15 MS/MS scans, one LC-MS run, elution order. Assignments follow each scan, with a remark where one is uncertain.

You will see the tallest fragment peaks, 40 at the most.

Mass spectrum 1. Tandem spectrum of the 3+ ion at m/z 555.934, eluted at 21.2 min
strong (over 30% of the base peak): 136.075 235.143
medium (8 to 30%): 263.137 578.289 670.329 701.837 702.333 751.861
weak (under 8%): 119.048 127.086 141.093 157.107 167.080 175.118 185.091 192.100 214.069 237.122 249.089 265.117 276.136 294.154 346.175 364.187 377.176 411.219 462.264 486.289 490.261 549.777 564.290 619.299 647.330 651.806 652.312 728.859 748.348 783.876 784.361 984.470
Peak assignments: 175.118 y1; 377.176 y3; 490.261 y4; 619.299 y5; 748.348 y6; 549.777 y9^2; 578.289 y10^2; 651.806 y11^2; 702.333 y12^2; 783.876 y13^2; 263.137 b2; 364.187 b3; 157.107 y1-H2O; 237.122 y4-NH3^2; 984.470 y8-NH3; 670.329 y12-CH4SO^2; 751.861 y13-CH4SO^2; 346.175 b3-H2O; 235.143 a2; 249.089 int TM(ox); 265.117 int YT; 136.075 immonium Y; 652.312 y11^2 13C
Peptide call: VYTM(ox)GPPREELSS(fo)R (45%) / VYTM(ox)GPPREELS(fo)SR (45%)
The peaks do not settle the modification site.

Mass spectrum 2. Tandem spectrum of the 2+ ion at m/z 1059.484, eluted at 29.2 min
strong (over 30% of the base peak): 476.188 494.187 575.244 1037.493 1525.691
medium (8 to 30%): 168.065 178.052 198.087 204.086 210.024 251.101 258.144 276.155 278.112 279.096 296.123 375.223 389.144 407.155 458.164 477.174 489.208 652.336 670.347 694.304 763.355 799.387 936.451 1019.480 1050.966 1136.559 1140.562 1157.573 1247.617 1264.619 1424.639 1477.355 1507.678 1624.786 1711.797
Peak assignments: 276.155 y2; 375.223 y3; 670.347 y6; 799.387 y7; 936.451 y8; 1037.493 y9; 1136.559 y10; 1264.619 y11; 1424.639 y12; 1525.691 y13; 763.355 y13^2; 1624.786 y14; 1711.797 y15; 279.096 b2; 407.155 b3; 494.187 b4; 694.304 b6; 258.144 y2-H2O; 652.336 y6-H2O; 1019.480 y9-H2O; 1247.617 y11-NH3; 1507.678 y13-H2O; 389.144 b3-H2O; 575.244 b5-H2O; 251.101 a2; 1050.966 parent-NH3^2; 489.208 int VTC(cam)Q
Peptide call: (fo)-SYQSVTC(cam)QVTHEGHTVEK (70%) / S(fo)YQSVTC(cam)QVTHEGHTVEK (15%) / something else (15%)
The peaks do not settle the modification site.

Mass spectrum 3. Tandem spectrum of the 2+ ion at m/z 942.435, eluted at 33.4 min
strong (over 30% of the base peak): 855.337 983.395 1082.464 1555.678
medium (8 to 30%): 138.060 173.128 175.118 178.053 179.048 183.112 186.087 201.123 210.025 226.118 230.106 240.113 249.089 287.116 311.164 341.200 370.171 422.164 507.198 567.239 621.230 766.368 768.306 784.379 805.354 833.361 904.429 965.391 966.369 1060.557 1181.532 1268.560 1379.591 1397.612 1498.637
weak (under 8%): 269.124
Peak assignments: 179.048 y1; 507.198 y4; 621.230 y5; 768.306 y6; 855.337 y7; 983.395 y8; 1082.464 y9; 1181.532 y10; 1268.560 y11; 1397.612 y12; 1498.637 y13; 1555.678 y14; 201.123 b2; 965.391 y8-H2O; 966.369 y8-NH3; 1379.591 y12-H2O; 833.361 y15-H2O^2; 183.112 b2-H2O; 784.379 b8-H2O; 173.128 a2; 186.087 int QG
Peptide call: VTQGTT(fo)SVVQSFNRGDC(cam) (85%) / something else (15%)
Modified residues: formylation on T6 and carbamidomethylation on C17
Calculated mass: 1882.8479 Da

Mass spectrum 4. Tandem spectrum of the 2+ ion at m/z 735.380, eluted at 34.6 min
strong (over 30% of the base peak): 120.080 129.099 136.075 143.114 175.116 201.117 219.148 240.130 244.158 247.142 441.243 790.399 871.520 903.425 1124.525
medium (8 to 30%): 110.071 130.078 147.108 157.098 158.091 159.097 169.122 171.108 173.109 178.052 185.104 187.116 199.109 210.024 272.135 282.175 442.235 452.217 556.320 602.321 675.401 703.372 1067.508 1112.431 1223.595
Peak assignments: 175.116 y1; 602.321 y5; 703.372 y6; 790.399 y7; 1067.508 y9; 1124.525 y10; 1223.595 y11; 247.142 b2; 158.091 y1-NH3; 219.148 a2; 157.098 int VG; 120.080 immonium F; 136.075 immonium Y
Peptide call: VFVGYNSTGAE(cam)LR (70%) / something else (30%)

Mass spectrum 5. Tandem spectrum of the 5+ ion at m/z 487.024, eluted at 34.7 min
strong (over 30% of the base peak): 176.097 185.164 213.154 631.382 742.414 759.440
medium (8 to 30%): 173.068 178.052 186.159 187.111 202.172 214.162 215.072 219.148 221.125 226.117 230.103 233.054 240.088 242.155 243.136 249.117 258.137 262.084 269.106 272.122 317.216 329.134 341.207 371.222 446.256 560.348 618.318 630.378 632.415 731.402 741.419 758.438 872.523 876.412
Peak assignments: 226.117 y5^3; 876.412 y14^2; 272.122 b3
Peptide call: GDVFTC(cam)SVMHEALH(cam)NHYTQK (10%) / GDVFTC(cam)SVMHEALHNH(cam)YTQK (10%) / GDVFTC(cam)SVMH(cam)EALHNHYTQK (5%) / GDVFTC(cam)SVMHE(cam)ALHNHYTQK (5%) / something else (70%)
The peaks do not settle the modification site.

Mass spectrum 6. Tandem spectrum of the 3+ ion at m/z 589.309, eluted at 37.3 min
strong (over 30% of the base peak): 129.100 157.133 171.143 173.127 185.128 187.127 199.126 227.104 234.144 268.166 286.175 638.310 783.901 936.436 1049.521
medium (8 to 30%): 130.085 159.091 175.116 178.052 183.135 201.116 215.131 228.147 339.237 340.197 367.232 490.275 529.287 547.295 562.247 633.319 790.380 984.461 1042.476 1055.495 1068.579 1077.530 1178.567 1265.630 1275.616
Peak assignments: 234.144 y2; 547.295 y9^2; 1265.630 y11; 633.319 y11^2; 185.128 b2; 286.175 b3; 129.100 y1-H2O; 130.085 y1-NH3; 268.166 b3-H2O; 367.232 b4-H2O; 157.133 a2
Peptide call: LATVDGDKVQLEDFSK isolated at M+1 (85%) / something else (15%)
Modified residues: none
Calculated mass: 1763.8941 Da

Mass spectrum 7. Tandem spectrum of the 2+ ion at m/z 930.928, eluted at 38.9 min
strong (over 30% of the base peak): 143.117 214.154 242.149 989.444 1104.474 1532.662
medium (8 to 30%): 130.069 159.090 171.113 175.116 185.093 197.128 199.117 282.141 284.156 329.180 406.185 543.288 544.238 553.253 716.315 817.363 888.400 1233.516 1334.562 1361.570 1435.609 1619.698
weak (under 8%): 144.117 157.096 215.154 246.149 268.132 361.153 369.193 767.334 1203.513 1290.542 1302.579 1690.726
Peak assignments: 175.116 y1; 543.288 y4; 1203.513 y10; 1302.579 y11; 361.153 b3
Peptide call: VTC(cam)VVVDVSEDDPD(cam)VR (25%) / VTC(cam)VVVD(cam)VSEDDPDVR (5%) / VTC(cam)VVVDVSE(cam)DDPDVR (5%) / something else (65%)
The peaks do not settle the modification site.

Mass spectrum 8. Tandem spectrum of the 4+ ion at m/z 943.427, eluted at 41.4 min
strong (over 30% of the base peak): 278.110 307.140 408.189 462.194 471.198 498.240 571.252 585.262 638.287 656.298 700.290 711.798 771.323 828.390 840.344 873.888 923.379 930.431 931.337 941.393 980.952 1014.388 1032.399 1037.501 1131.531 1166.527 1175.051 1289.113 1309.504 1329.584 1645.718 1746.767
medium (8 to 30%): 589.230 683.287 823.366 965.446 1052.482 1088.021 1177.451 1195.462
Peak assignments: 307.140 y2; 408.189 y3; 571.252 y4; 700.290 y5; 828.390 y6; 965.446 y7; 1052.482 y8; 1166.527 y9; 1329.584 y10; 1645.718 y13; 823.366 y13^2; 1746.767 y14; 873.888 y14^2; 930.431 y15^2; 980.952 y16^2; 1037.501 y17^2; 1088.021 y18^2; 1131.531 y19^2; 1175.051 y20^2; 585.262 b5; 656.298 b6; 771.323 b7; 1032.399 b9; 1195.462 b10; 1309.504 b11; 638.287 b6-H2O; 1014.388 b9-H2O; 1177.451 b10-H2O; 278.110 int YN
Peptide call: (cam)-TPQNSADC(cam)TYNLSSTLTLTSTQYNSHKEYTC(cam)K (75%) / something else (25%)

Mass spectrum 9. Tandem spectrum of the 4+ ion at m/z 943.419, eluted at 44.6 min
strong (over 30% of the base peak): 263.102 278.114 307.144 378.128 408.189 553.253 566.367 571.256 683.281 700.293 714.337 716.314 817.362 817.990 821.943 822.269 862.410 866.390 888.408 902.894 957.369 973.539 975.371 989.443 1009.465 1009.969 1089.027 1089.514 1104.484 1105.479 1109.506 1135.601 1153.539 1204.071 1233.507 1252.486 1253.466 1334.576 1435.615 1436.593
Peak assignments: 307.144 y2; 408.189 y3; 571.256 y4; 700.293 y5; 1109.506 y8; 1009.465 y16^2; 975.371 b9; 1252.486 b11; 553.253 y4-H2O; 683.281 y5-NH3; 957.369 b9-H2O; 1009.969 y16^2 13C
Peptide call: TPQNSADC(cam)TYNLSSTLTLTSTQYNSH(cam)KEYTC(cam)K (25%) / TPQNSADC(cam)TYNLSSTLTLTSTQYNSHK(cam)EYTC(cam)K (10%) / something else (65%)
The peaks do not settle the modification site.

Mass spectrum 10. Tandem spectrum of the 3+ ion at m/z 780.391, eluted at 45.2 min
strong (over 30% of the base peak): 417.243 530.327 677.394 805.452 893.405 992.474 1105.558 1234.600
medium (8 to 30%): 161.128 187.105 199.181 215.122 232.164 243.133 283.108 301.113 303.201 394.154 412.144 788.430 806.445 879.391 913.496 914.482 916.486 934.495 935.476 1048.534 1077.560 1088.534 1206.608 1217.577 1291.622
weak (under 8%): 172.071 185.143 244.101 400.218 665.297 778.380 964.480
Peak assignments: 992.474 y17^2; 1105.558 b10; 1234.600 b11; 1291.622 b12; 1088.534 b10-NH3; 1217.577 b11-NH3; 1077.560 a10; 1206.608 a11
Peptide call: GK(cam)LFDSTIADEGTWTLEDRK (15%) / (cam)-GKLFDSTIADEGTWTLEDRK (15%) / something else (70%)
The peaks do not settle the modification site.

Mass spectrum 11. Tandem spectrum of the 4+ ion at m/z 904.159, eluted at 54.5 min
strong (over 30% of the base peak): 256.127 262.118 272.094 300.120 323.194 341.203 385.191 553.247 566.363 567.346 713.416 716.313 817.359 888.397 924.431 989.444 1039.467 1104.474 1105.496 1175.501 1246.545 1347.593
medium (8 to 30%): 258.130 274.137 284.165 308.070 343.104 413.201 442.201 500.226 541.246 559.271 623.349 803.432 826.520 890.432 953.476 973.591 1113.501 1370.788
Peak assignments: none
Peptide call: unknown

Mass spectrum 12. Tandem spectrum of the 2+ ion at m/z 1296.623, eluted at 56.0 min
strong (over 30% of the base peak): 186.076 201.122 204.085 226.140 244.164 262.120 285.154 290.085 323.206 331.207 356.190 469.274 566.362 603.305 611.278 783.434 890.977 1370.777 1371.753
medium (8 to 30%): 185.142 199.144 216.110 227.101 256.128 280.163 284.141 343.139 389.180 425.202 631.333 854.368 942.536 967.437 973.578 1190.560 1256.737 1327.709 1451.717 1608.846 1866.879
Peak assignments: 425.202 y3; 611.278 y4; 854.368 y6; 967.437 y7; 1451.717 y11; 285.154 b2; 356.190 b3; 469.274 b4
Peptide call: (cam)-VQALEEANNDLENKIQDWYDK (35%) / something else (65%)

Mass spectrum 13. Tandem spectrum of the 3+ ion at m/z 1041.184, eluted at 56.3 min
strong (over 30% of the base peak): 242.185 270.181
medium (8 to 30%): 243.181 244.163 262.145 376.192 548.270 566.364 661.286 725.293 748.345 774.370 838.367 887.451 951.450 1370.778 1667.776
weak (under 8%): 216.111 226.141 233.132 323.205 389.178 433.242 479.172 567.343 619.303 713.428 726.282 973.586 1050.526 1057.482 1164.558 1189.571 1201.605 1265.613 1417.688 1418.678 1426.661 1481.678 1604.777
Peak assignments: 262.145 y2; 376.192 y3; 838.367 y7; 951.450 y8; 1050.526 y9; 1164.558 y10; 1265.613 y11; 1481.678 y13; 1667.776 y15; 1426.661 y25^2; 270.181 b2; 433.242 b3; 548.270 b4; 619.303 b5; 748.345 b6; 661.286 y6-CH4SO; 774.370 y7-CH4SO; 887.451 y8-CH4SO; 1201.605 y11-CH4SO; 1417.688 y13-CH4SO; 242.185 a2; 479.172 int YDAE
Peptide call: (cam)-VLYDAEISQIHQSVTDTNVILSM(ox)DNSR (75%) / something else (25%)

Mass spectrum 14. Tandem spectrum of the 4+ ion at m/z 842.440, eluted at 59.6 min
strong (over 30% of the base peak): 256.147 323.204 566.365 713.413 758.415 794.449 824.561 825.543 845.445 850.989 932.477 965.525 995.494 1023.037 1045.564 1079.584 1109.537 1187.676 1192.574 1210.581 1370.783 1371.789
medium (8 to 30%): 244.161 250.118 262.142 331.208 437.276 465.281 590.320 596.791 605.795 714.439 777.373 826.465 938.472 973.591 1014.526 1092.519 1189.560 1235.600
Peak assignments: 590.320 y5; 758.415 y7; 845.445 y8; 932.477 y9; 1045.564 y10; 794.449 y14^2; 850.989 y15^2; 965.525 y17^2; 1023.037 y18^2; 1079.584 y19^2; 465.281 b4; 1014.526 y18-NH3^2; 1192.574 b11-NH3; 596.791 b11-NH3^2
Peptide call: IITHPNFNGNTLDNDIMLIK(cam)LSSPATLNSR (30%) / IITHPNFNGNTLDNDIM(cam)LIKLSSPATLNSR (10%) / something else (60%)
The peaks do not settle the modification site.

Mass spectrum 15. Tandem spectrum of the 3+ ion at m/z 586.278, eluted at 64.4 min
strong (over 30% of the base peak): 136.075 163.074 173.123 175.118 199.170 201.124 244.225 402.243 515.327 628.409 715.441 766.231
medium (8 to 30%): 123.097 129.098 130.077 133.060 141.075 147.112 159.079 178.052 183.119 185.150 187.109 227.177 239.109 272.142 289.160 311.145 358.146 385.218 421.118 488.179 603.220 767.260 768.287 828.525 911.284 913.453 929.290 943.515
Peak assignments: 175.118 y1; 289.160 y2; 402.243 y3; 515.327 y4; 628.409 y5; 715.441 y6; 828.525 y7; 421.118 b3; 766.231 b6; 929.290 b7; 385.218 y3-NH3; 911.284 b7-H2O; 201.124 int LS; 488.179 int PC(cam)TE; 136.075 immonium Y
Peptide call: M(diox)PC(cam)TEDYLSLILNR (90%)
Modified residues: dioxidation on M1 and carbamidomethylation on C3
Calculated mass: 1755.8172 Da

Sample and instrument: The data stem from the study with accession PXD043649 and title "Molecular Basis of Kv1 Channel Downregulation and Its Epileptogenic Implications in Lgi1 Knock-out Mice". Sample from Mus musculus. Conditions of this sample: extract: anti-Kv1.2 immunoprecipitate (CHAPS-solubilised). Enzymatic digestion was performed using trypsin. Run on Q Exactive.